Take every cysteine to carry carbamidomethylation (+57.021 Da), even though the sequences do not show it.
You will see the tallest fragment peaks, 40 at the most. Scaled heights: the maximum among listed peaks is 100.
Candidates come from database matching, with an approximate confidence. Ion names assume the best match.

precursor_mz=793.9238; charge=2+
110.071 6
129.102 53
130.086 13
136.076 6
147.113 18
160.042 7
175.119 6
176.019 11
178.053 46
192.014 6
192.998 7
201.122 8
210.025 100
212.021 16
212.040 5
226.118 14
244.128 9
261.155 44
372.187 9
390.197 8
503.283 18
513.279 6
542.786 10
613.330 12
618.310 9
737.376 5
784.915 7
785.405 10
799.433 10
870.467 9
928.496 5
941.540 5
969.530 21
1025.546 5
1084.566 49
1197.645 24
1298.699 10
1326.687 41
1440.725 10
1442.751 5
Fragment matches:
y1 +K: 147.113
y2 +N: 261.155
y3 +E: 390.197
y4 +L: 503.283
y5 +D: 618.310
y13++: 737.376
b2 +IS: 201.122
b7: 799.433
b8 +A: 870.467
b9 +V: 969.530
b10 +D: 1084.566
b10++: 542.786
b11 +L: 1197.645
b12 +E: 1326.687
b13 +N: 1440.725
y1-H2O: 129.102
y1-NH3: 130.086
y2-NH3: 244.128
y3-H2O: 372.187
a9: 941.540
a12: 1298.699
precursor-H2O++: 784.915
precursor-NH3++: 785.405
Best hit: ISAERIEAVDLENK, probability 99%
Mass error: +1.2 ppm
Matched intensity: 60%
Bond coverage: 9 of 13
Order taken from the database: A3-E7

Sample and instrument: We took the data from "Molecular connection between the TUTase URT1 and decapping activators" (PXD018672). The biological source of the sample is Arabidopsis thaliana. Protease used: trypsin.